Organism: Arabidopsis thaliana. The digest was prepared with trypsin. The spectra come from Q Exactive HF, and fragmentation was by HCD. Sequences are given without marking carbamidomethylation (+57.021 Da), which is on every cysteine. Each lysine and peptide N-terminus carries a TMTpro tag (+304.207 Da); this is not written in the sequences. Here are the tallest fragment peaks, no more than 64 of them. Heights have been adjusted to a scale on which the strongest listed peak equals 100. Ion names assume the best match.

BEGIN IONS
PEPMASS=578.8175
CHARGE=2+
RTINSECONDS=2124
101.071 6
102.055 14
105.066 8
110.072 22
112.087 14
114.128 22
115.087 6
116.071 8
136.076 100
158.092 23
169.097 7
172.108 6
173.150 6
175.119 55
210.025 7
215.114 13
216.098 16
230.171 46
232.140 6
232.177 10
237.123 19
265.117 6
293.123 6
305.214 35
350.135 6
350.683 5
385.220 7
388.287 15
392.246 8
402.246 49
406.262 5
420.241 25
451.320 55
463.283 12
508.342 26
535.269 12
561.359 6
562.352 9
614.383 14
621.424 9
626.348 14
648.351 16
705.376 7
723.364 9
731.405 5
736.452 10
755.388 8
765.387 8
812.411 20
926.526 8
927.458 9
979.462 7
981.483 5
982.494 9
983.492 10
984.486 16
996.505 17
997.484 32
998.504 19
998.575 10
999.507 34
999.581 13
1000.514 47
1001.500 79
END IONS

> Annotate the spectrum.
175.119 [y1 +R], 232.140 [y2 +G], 402.246 [y4 +GL], 765.387 [y7 +AYE], 392.246 [b1 +S], 463.283 [b2 +A], 626.348 [b3 +Y], 755.388 [b4 +E], 812.411 [b5 +G], 158.092 [y1-NH3], 215.114 [y2-NH3], 385.220 [y4-NH3], 350.135 [internal-YEG], 102.055 [imm E], 112.087 [imm R-NH3], 136.076 [imm Y], 305.214 [tag ion]

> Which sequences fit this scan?
  SAYEGLGR - 0.99

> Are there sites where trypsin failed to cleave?
No missed sites.

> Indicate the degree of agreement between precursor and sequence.
Using the theoretical m/z of 578.8177, one obtains an error of -0.4 ppm.

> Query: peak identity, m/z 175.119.
Assignment for m/z 175.119: y1, i.e. the last residue (R), charge 1+.

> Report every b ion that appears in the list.
b1, b2, b3, b4 and b5.